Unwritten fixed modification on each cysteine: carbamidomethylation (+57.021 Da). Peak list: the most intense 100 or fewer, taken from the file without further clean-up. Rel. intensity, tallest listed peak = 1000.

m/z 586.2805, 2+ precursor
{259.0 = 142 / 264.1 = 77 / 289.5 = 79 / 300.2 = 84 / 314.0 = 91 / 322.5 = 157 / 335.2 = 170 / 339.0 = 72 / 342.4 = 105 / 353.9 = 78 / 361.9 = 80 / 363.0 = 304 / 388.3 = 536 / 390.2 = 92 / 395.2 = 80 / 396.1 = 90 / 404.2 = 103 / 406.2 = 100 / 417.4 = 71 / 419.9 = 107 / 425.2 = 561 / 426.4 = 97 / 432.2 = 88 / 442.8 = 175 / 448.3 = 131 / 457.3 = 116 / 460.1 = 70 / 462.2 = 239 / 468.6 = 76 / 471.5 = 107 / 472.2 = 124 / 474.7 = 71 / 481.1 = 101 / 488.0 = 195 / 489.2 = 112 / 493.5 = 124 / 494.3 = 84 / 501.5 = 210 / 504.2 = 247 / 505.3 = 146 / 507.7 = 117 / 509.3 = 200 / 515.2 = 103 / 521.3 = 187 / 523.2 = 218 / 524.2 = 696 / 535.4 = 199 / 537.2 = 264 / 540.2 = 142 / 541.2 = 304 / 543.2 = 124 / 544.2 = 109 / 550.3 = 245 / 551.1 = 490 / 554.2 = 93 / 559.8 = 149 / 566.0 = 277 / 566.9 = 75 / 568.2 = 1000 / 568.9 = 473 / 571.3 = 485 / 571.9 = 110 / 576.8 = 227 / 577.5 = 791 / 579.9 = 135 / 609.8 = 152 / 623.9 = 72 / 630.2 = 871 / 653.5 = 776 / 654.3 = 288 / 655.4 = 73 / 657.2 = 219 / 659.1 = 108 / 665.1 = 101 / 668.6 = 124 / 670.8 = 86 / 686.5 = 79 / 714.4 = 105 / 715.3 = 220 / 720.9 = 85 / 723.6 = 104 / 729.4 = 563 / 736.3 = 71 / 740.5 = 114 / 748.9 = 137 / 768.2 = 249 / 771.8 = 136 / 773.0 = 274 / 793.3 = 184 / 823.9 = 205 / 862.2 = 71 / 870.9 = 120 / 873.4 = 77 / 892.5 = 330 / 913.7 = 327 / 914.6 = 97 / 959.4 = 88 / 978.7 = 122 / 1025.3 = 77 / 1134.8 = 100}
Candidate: EEFLEVYDK
Confidence in the match: 99%
Mods: none | Chemical formula: C54H78N10O19 | Calculated mass: 1170.5445 Da | Precursor error: +1.7 ppm | Bonds covered: 5 of 8 | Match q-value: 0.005 | Species: Ceratopteris richardii
Annotation: b2 (259.0), b3-H2O (388.3), b3 (406.2), y3 (425.2), y3 13C (426.4), y4 (524.2), p-H2O++ (577.5), b5-H2O (630.2), y5 (653.5), y5 13C (654.3), b6-H2O (729.4), b7-H2O (892.5), y7 (913.7), y7 13C (914.6)

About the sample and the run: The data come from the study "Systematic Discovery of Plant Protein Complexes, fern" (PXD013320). The sample was taken from Ceratopteris richardii. Recorded for this sample: run type: fraction series; material: frond extract; extract: native extract, size exclusion chromatography. Proteins were cut into peptides with trypsin. Measurements were performed with Orbitrap Fusion as the instrument. MS2 resolution: low (0.5 m/z tolerance).